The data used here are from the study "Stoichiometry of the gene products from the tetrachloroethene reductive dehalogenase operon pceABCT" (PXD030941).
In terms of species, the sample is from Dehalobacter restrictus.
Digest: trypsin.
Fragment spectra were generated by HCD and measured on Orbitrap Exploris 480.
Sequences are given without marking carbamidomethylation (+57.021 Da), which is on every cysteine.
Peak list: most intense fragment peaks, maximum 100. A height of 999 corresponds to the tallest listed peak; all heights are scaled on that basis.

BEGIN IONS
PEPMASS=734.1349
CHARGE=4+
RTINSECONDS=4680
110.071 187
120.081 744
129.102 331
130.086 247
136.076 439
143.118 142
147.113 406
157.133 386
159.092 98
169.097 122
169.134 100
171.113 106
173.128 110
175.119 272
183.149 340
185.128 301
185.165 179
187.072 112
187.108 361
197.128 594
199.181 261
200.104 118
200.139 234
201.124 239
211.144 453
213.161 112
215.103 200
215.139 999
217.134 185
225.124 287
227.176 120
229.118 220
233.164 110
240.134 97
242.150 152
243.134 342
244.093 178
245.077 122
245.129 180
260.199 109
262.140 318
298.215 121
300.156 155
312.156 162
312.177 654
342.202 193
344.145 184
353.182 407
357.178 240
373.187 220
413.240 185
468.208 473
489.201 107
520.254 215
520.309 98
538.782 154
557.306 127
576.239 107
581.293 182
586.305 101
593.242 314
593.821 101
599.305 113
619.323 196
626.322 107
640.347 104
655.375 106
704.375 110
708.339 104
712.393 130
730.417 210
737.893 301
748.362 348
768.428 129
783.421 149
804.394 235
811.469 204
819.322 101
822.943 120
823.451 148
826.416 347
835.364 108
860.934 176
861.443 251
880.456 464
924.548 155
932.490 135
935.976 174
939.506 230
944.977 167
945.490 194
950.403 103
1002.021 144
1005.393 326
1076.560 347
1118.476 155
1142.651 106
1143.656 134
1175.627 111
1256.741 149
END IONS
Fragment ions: {"y1 +R": 175.119, "y2 +H": 312.177, "y7": 826.416, "y8 +I": 939.506, "y9 +H": 1076.560, "y9²⁺": 538.782, "y10 +V": 1175.627, "y13²⁺ +DAL": 737.893, "y15²⁺ +GI": 822.943, "y16²⁺ +D": 880.456, "y17²⁺ +E": 944.977, "b2 +IA": 185.128, "b6": 557.306, "b7 +F": 704.375, "b9 +VE": 932.490, "y17-H2O²⁺": 935.976, "a2": 157.133, "internal IDA": 300.156, "internal VEL": 342.202, "internal GIDA": 357.178, "internal APFG": 373.187, "internal IDAL": 413.240, "internal PFGAF": 520.254, "internal PFGAFV": 619.323, "imm. H": 110.071, "imm. F": 120.081, "y15²⁺ M+1": 823.451}
Best hit: IAPFGAFVELEDGIDALVHISQLADHR
Confidence: 99%
PTMs: none | Monoisotopic mass: 2932.5083 Da | Precursor mass error: +0.7 ppm | Matched intensity: 31% | Bonds covered: 14 of 26 | Protein's organism: Dehalobacter restrictus | Order taken from the database: I1-A2, P3-A6, V8-E9, G13-I14, D15-L17, S21-D25